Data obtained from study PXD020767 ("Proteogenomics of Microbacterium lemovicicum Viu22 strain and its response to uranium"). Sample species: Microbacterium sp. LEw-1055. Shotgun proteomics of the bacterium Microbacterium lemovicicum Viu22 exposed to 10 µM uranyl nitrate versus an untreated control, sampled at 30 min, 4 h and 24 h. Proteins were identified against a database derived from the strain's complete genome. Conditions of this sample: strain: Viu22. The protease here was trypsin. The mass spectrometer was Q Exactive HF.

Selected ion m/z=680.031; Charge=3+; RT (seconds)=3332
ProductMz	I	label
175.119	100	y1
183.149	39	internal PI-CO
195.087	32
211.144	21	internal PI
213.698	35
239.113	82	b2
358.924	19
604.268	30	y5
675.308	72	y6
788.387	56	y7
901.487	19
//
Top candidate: THTTQKVPIMLIAGEQDR
Probability: 0.80
Next best: THTTQKVPLMLIAGEQDR, probability 0.10
Precursor neutral mass: 2037.071 Da